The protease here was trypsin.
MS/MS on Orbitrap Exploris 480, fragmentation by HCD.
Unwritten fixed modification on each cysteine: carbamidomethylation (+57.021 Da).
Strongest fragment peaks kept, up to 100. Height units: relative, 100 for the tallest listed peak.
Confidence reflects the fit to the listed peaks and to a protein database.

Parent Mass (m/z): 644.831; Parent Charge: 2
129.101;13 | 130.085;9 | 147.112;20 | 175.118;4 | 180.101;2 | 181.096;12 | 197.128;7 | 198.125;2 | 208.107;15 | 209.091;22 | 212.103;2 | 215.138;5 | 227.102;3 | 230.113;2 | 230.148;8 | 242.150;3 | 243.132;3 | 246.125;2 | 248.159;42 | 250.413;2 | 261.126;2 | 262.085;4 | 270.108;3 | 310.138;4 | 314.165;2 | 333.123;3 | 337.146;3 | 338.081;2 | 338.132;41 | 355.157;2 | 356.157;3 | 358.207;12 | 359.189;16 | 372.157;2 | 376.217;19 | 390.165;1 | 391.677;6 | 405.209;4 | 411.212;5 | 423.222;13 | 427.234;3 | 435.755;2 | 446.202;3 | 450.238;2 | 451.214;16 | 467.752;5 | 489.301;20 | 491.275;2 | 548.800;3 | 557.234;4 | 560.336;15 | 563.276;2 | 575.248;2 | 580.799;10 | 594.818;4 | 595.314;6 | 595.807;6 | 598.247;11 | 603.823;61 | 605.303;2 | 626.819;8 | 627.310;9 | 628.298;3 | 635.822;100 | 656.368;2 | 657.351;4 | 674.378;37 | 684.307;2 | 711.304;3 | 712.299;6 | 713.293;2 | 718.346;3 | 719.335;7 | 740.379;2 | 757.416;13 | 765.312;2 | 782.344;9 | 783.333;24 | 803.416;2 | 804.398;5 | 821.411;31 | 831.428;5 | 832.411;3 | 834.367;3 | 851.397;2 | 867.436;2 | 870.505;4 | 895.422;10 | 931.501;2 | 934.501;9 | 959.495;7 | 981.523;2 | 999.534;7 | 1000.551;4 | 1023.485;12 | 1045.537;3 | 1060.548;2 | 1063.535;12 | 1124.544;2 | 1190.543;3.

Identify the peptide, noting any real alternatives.
1. QPELM(ox)NALQTK - 0.99

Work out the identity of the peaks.
635.82 → p-H2O^2
248.16 → y2
338.13 → b3-NH3
674.38 → y6
821.41 → y7
783.33 → b7-NH3
209.09 → b2-NH3
147.11 → y1
489.30 → y4
376.22 → y3
359.19 → y3-NH3
451.21 → b4-NH3
560.34 → y5
208.11 → b2-H2O
129.10 → y1-H2O
757.42 → y7-CH4SO
1023.49 → b9-H2O
358.21 → y3-H2O
1063.54 → y9
598.25 → b5-NH3
580.80 → y10^2
895.42 → b8-H2O
782.34 → b7-H2O
130.09 → y1-NH3
934.50 → y8
230.15 → y2-H2O
999.53 → y9-CH4SO
712.30 → b6-NH3
467.75 → y8^2
411.21 → y7^2
215.14 → EL-CO internal
657.35 → y6-NH3
262.09 → M(ox)N internal
446.20 → LM(ox)NA internal
243.13 → EL internal
711.30 → b6-H2O
337.15 → b3-H2O
333.12 → M(ox)NA internal
548.80 → y10-CH4SO^2
1045.54 → y9-H2O
242.15 → LQ internal
227.10 → PE internal
1124.54 → b10-H2O
198.13 → a2
372.16 → ELM(ox)-H2O internal
656.37 → y6-H2O
355.16 → b3
435.76 → y8-CH4SO^2
230.11 → QT internal
212.10 → QT-H2O internal
261.13 → LM(ox) internal
390.17 → ELM(ox) internal

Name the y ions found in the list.
y1, y2, y3, y4, y5, y6, y7, y8, y9 and y10.

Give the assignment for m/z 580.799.
The peak at m/z 580.799 is assigned to y10^2, which represents the last 10 residues (PELMNALQTK), charge 2+.

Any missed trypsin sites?
Zero missed sites.